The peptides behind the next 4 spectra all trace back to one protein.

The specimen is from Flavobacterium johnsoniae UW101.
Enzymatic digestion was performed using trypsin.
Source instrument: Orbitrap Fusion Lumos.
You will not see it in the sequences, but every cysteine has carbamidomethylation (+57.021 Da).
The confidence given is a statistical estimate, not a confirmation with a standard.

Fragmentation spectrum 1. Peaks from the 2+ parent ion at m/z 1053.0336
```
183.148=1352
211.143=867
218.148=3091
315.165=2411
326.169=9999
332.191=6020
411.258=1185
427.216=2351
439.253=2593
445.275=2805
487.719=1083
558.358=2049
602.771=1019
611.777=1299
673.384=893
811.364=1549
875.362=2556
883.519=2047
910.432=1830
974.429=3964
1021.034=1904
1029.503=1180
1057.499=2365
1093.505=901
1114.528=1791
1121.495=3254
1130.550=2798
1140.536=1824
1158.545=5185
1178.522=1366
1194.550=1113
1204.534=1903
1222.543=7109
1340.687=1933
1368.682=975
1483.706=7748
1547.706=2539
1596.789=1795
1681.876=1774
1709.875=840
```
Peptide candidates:
- M[Oxidation]NVRDNEVFTPIDLINAK [99%]
Labelled peaks:
```
183.148=1352 <PI-28 internal>
211.143=867 <PI internal>
218.148=3091 <y2>
315.165=2411 <y3-17>
326.169=9999 <PID internal>
332.191=6020 <y3>
411.258=1185 <n/a>
427.216=2351 <TPID internal>
439.253=2593 <PIDL internal>
445.275=2805 <y4>
487.719=1083 <n/a>
558.358=2049 <y5>
602.771=1019 <b10-18^2>
611.777=1299 <b10^2>
673.384=893 <y6>
811.364=1549 <b7-64>
875.362=2556 <b7>
883.519=2047 <y8>
910.432=1830 <b8-64>
974.429=3964 <b8>
1021.034=1904 <precursor-64^2>
1029.503=1180 <n/a>
1057.499=2365 <b9-64>
1093.505=901 <a9>
1114.528=1791 <n/a>
1121.495=3254 <b9>
1130.550=2798 <n/a>
1140.536=1824 <n/a>
1158.545=5185 <b10-64>
1178.522=1366 <n/a>
1194.550=1113 <a10>
1204.534=1903 <b10-18>
1222.543=7109 <b10>
1340.687=1933 <n/a>
1368.682=975 <b12-64>
1483.706=7748 <b13-64>
1547.706=2539 <b13>
1596.789=1795 <b14-64>
1681.876=1774 <n/a>
1709.875=840 <b15-64>
```

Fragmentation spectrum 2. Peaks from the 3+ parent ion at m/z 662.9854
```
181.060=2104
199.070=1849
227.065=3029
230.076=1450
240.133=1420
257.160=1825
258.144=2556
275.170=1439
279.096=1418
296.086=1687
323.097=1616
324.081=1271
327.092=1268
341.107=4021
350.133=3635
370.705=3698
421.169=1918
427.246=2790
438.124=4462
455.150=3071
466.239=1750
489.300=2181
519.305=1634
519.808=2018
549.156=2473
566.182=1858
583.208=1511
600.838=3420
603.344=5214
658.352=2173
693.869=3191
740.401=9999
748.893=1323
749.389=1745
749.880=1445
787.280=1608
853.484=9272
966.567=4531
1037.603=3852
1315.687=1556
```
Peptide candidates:
- EDNNQADYAIIHNTLQK [99%]
Labelled peaks:
```
181.060=2104 <n/a>
199.070=1849 <n/a>
227.065=3029 <b2-18>
230.076=1450 <DN internal>
240.133=1420 <n/a>
257.160=1825 <y2-18>
258.144=2556 <y2-17>
275.170=1439 <y2>
279.096=1418 <DY internal>
296.086=1687 <n/a>
323.097=1616 <n/a>
324.081=1271 <n/a>
327.092=1268 <n/a>
341.107=4021 <b3-18>
350.133=3635 <ADY internal>
370.705=3698 <y6^2>
421.169=1918 <ADYA internal>
427.246=2790 <y7^2>
438.124=4462 <n/a>
455.150=3071 <b4-18>
466.239=1750 <IHNT internal>
489.300=2181 <y4>
519.305=1634 <y9^2>
519.808=2018 <y9^2 13C>
549.156=2473 <n/a>
566.182=1858 <n/a>
583.208=1511 <b5-18>
600.838=3420 <y10^2>
603.344=5214 <y5>
658.352=2173 <y11^2>
693.869=3191 <y12^2>
740.401=9999 <y6>
748.893=1323 <y13-18^2>
749.389=1745 <y13-17^2>
749.880=1445 <n/a>
787.280=1608 <b7>
853.484=9272 <y7>
966.567=4531 <y8>
1037.603=3852 <y9>
1315.687=1556 <y11>
```

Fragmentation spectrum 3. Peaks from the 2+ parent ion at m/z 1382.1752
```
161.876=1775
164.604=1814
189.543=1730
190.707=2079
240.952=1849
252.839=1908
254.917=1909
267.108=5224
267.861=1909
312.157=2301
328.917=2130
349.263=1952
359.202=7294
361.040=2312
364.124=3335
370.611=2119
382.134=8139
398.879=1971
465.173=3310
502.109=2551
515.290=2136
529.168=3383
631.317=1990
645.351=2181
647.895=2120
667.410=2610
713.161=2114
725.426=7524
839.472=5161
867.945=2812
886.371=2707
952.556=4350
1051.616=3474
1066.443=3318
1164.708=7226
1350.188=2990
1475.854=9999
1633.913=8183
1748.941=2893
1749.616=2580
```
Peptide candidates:
- HEDM[Oxidation]PFLEDGTPVDIVLNPLGVPSR [99%]
Labelled peaks:
```
161.876=1775 <n/a>
164.604=1814 <n/a>
189.543=1730 <n/a>
190.707=2079 <n/a>
240.952=1849 <n/a>
252.839=1908 <n/a>
254.917=1909 <n/a>
267.108=5224 <b2>
267.861=1909 <n/a>
312.157=2301 <n/a>
328.917=2130 <n/a>
349.263=1952 <n/a>
359.202=7294 <y3>
361.040=2312 <n/a>
364.124=3335 <b3-18>
370.611=2119 <n/a>
382.134=8139 <b3>
398.879=1971 <n/a>
465.173=3310 <b4-64>
502.109=2551 <n/a>
515.290=2136 <y5>
529.168=3383 <b4>
631.317=1990 <n/a>
645.351=2181 <n/a>
647.895=2120 <n/a>
667.410=2610 <n/a>
713.161=2114 <n/a>
725.426=7524 <y7>
839.472=5161 <y8>
867.945=2812 <n/a>
886.371=2707 <b7>
952.556=4350 <y9>
1051.616=3474 <y10>
1066.443=3318 <b9-64>
1164.708=7226 <y11>
1350.188=2990 <precursor-64^2>
1475.854=9999 <y14>
1633.913=8183 <y16>
1748.941=2893 <y17>
1749.616=2580 <n/a>
```

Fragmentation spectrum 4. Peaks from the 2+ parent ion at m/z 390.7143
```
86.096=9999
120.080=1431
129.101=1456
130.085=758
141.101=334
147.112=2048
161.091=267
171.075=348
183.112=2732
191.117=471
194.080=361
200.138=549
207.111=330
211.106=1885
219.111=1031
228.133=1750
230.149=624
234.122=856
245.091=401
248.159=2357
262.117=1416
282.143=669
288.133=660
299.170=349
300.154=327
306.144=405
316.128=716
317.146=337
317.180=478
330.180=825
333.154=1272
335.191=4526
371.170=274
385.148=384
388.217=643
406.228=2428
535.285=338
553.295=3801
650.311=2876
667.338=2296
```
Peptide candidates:
- LNFASTK [99%]
Labelled peaks:
```
86.096=9999 <imm. L/I>
120.080=1431 <imm. F>
129.101=1456 <y1-18>
130.085=758 <y1-17>
141.101=334 <n/a>
147.112=2048 <y1>
161.091=267 <n/a>
171.075=348 <n/a>
183.112=2732 <n/a>
191.117=471 <FA-28 internal>
194.080=361 <n/a>
200.138=549 <a2>
207.111=330 <n/a>
211.106=1885 <b2-17>
219.111=1031 <FA internal>
228.133=1750 <b2>
230.149=624 <y2-18>
234.122=856 <NF-28 internal>
245.091=401 <n/a>
248.159=2357 <y2>
262.117=1416 <NF internal>
282.143=669 <n/a>
288.133=660 <FAS-18 internal>
299.170=349 <n/a>
300.154=327 <n/a>
306.144=405 <FAS internal>
316.128=716 <n/a>
317.146=337 <n/a>
317.180=478 <y3-18>
330.180=825 <n/a>
333.154=1272 <NFA internal>
335.191=4526 <y3>
371.170=274 <n/a>
385.148=384 <n/a>
388.217=643 <y4-18>
406.228=2428 <y4>
535.285=338 <y5-18>
553.295=3801 <y5>
650.311=2876 <y6-17>
667.338=2296 <y6>
```

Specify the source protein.
DNA-directed RNA polymerase subunit beta (rpoB, A5FIJ3).

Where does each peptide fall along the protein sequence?
LNFASTK (9-15), EDNNQADYAIIHNTLQK (297-313), MNVRDNEVFTPIDLINAK (439-456), HEDMPFLEDGTPVDIVLNPLGVPSR (1065-1089).

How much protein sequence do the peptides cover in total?
The peptides include 67 of the 1270 residues of the protein (5%).